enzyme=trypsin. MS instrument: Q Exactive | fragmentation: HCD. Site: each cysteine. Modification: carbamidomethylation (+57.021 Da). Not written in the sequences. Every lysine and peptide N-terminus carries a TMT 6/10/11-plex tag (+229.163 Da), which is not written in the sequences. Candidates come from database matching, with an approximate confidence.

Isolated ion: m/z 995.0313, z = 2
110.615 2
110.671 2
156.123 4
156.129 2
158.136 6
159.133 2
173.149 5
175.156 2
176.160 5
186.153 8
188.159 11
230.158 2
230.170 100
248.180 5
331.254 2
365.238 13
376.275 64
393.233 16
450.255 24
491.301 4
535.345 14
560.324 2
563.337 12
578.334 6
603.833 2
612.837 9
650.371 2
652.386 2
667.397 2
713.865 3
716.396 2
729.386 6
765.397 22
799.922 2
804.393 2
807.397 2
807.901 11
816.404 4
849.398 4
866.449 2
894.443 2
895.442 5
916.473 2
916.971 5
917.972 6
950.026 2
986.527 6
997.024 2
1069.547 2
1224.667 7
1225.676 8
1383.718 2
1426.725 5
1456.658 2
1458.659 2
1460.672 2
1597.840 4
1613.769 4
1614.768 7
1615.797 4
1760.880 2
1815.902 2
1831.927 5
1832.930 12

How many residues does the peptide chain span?
Residues: 11.

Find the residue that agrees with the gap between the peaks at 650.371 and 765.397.
Here the gap is 115.026, a match for aspartate (D) with its residue mass of 115.027.

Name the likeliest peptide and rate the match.
YGISDECKSDK - 99%

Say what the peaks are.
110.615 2 none
110.671 2 none
156.123 4 none
156.129 2 none
158.136 6 none
159.133 2 none
173.149 5 none
175.156 2 none
176.160 5 none
186.153 8 none
188.159 11 none
230.158 2 none
230.170 100 whole tag
248.180 5 none
331.254 2 none
365.238 13 a1
376.275 64 y1
393.233 16 b1
450.255 24 b2
491.301 4 y2
535.345 14 a3
560.324 2 y3-H2O
563.337 12 b3
578.334 6 y3
603.833 2 y6-H2O²⁺
612.837 9 y6²⁺
650.371 2 b4
652.386 2 none
667.397 2 none
713.865 3 y8²⁺
716.396 2 none
729.386 6 none
765.397 22 b5
799.922 2 none
804.393 2 none
807.397 2 b10²⁺
807.901 11 none
816.404 4 none
849.398 4 none
866.449 2 a6
894.443 2 b6
895.442 5 none
916.473 2 none
916.971 5 none
917.972 6 none
950.026 2 none
986.527 6 p-NH3²⁺
997.024 2 none
1069.547 2 none
1224.667 7 y6
1225.676 8 y6 iso1
1383.718 2 none
1426.725 5 y8
1456.658 2 none
1458.659 2 none
1460.672 2 none
1597.840 4 none
1613.769 4 none
1614.768 7 none
1615.797 4 none
1760.880 2 none
1815.902 2 none
1831.927 5 none
1832.930 12 none

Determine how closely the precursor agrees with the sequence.
Error in ppm: -0.6 (calculated m/z 995.0319).

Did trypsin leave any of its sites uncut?
Cleavage did not occur after K8; the total is 1.